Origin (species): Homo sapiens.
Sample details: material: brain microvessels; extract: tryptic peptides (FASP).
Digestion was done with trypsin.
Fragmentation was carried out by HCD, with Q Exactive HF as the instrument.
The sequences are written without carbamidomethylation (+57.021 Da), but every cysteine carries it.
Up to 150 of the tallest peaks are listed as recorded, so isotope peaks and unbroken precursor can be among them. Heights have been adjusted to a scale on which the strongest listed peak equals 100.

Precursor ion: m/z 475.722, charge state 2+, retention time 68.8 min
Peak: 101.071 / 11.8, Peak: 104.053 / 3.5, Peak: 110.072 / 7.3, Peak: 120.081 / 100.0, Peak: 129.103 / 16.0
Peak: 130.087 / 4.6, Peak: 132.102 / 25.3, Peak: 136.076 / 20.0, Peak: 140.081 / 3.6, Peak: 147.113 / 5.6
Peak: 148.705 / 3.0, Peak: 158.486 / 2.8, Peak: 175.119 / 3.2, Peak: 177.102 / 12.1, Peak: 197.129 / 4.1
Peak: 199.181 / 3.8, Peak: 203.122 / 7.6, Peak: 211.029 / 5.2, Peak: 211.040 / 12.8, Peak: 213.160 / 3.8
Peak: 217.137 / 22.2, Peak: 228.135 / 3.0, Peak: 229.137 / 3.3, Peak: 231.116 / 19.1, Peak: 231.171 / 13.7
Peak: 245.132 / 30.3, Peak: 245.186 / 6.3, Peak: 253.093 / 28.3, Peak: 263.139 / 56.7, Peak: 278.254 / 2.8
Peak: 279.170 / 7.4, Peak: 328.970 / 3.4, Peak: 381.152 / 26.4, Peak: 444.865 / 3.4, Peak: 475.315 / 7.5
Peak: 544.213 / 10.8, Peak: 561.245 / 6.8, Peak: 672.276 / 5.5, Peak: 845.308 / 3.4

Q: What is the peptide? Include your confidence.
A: DHQYQFL [95%]

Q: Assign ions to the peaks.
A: Q immonium 101.07 | H immonium 110.07 | F immonium 120.08 | y1 132.10 | Y immonium 136.08 | b2 253.09 | y2 279.17 | b3 381.15 | b4 544.21 | b5 672.28